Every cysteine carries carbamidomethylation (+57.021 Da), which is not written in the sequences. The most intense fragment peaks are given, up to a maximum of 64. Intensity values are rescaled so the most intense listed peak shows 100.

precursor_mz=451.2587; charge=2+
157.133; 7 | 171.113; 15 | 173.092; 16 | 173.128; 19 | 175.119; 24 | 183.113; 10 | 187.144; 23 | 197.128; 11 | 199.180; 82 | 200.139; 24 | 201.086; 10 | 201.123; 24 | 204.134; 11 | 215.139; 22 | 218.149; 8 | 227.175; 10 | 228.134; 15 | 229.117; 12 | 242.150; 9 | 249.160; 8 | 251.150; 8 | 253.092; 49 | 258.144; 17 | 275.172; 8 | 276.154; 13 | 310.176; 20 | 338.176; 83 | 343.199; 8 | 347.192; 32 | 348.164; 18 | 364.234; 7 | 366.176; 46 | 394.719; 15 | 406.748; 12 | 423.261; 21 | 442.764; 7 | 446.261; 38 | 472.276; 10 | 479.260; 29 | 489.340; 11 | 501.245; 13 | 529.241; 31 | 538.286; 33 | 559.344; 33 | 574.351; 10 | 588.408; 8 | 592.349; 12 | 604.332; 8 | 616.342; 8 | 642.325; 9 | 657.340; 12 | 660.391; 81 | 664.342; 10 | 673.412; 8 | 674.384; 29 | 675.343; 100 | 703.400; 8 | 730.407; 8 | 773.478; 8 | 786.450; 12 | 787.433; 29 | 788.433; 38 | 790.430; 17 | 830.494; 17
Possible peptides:
1. LIHDLYK | 0.95
Mods: none
Precursor mass error: -4.5 ppm
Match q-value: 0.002
Stretches of unproven order: Y6-K7
Ion assignments: {"a2": 199.180, "b2": 227.175, "y2": 310.176, "y5²⁺": 338.176, "b3": 364.234, "IHD internal": 366.176, "y6²⁺": 394.719, "y3": 423.261, "b4": 479.260, "HDLY internal": 529.241, "y4": 538.286, "b5": 592.349, "y5-H2O": 657.340, "y5": 675.343, "y6": 788.433}

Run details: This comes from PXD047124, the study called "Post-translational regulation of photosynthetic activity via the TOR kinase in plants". This one is from Nicotiana benthamiana. The sample: material: leaf; treatment: biotin labelling; time: 2 h; extract: streptavidin enrichment of biotinylated proteins. enzyme=trypsin. Instrument used: Q Exactive. Fragmentation used: HCD.